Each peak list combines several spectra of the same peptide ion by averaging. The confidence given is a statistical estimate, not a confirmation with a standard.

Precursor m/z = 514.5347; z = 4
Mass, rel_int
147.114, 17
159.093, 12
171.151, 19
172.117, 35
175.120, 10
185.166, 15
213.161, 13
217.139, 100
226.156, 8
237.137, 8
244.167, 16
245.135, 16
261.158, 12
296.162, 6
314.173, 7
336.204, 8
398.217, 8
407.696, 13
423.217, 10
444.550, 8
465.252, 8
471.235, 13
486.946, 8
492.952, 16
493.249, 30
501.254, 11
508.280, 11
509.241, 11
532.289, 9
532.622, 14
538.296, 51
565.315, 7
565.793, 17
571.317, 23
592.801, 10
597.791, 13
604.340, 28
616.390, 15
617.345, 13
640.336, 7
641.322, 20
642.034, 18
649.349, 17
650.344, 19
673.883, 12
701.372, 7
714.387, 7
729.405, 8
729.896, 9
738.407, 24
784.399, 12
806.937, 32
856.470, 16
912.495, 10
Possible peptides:
1) MIVVHELAHLKEKEHNK (prob. 99%)
Mods: none
Share of listed intensity explained: 55%
Backbone bonds with an ion: 12 of 16
Organism: Escherichia coli
Residues the ladder does not order: A8-L10, E12-E14
Assigned peaks: 217.139 [a2], 538.296 [y13^3], 806.937 [y13^2], 604.340 [y15^3], 738.407 [y12^2], 571.317 [y14^3], 642.034 [y16^3], 147.114 [y1], 245.135 [b2], 856.470 [y14^2], 185.166 [internal IV-28], 213.161 [internal IV], 617.345 [y10^2], 784.399 [y6], 673.883 [y11^2], 261.158 [y2], 912.495 [y7], 729.896 [y12-17^2], 336.204 [internal VVH], 398.217 [y3], 237.137 [internal VH], 465.252 [internal VVHE], 729.405 [y12-18^2], 314.173 [internal ELA], 296.162 [internal ELA-18]

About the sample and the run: Biological source: Escherichia coli. Fragmentation mode: HCD.